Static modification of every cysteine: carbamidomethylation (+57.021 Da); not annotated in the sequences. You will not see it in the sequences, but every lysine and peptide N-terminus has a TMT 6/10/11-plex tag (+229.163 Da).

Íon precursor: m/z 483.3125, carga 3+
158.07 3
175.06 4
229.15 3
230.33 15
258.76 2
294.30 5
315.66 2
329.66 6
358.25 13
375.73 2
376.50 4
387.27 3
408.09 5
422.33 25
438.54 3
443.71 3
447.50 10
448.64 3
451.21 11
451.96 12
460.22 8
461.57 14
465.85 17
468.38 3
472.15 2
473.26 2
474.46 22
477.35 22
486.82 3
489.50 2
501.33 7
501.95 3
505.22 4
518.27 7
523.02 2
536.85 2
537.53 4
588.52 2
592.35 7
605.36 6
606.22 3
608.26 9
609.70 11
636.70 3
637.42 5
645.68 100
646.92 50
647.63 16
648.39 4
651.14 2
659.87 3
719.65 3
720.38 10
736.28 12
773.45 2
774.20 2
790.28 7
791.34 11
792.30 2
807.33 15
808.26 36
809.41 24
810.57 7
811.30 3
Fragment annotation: y2 (447.50), y3 (518.27), y4 (605.36), y6 (790.28), b5++ (465.85), b7++ (536.85), b4++ or y7-H2O++ (422.33), precursor-H2O+++ (477.35), y2 M+1 (448.64), y4 M+1 (606.22)
Match: KAGQSAAK [99%]
Modified residues: only the fixed ones
Chemical formula: C55[13C]12H117N14[15N]3O17
Theoretical neutral mass: 1446.9127 Da
Precursor mass error: +2.1 ppm
Share of listed intensity explained: 17%
Taxon: Mus musculus
Order taken from the database: K1-A2, G3-Q4

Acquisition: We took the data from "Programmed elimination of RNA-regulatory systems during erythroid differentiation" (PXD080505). The study's record names Homo sapiens and Mus musculus. Conditions of this sample: material: sorted blood reticulocytes; method: TMT multiplexed, SPS-MS3 with FAIMS; fraction: BPRP fraction 02. The proteins underwent trypsin digestion. Dissociation method: CID. The fragment scans are low resolution (about ±0.5 m/z).